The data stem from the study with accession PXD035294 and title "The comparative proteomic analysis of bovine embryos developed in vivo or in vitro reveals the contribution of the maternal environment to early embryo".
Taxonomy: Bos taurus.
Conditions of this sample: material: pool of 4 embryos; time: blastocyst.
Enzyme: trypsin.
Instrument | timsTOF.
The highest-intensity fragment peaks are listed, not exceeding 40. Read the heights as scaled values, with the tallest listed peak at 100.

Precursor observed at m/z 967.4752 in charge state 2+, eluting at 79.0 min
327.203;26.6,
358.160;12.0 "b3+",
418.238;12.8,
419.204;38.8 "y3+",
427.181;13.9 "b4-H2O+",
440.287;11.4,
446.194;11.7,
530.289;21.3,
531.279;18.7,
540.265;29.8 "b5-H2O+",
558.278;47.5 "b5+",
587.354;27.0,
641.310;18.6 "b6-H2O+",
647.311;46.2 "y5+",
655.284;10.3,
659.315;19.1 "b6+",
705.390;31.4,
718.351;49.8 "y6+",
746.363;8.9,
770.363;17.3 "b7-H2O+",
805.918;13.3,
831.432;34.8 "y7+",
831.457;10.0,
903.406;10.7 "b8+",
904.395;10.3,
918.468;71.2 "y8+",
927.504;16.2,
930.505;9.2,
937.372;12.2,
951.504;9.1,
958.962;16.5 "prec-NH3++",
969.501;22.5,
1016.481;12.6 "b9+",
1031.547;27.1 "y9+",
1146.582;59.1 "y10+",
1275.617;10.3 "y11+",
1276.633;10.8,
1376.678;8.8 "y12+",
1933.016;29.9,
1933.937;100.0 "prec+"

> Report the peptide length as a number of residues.
17 residues long.

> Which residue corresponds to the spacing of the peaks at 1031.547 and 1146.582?
Observed 115.035, residue mass 115.027, matched to aspartate (D).

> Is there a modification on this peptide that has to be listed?
Yes, it has oxidation on M15.

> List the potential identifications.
{"VEESITEDLSLADLM(+15.99)PR": "99%"}

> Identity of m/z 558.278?
mz=558.278; ion=b5+; description=the first 5 residues (VEESI), charge 1+

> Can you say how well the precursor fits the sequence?
Calculated m/z: 967.4748; error: +0.4 ppm.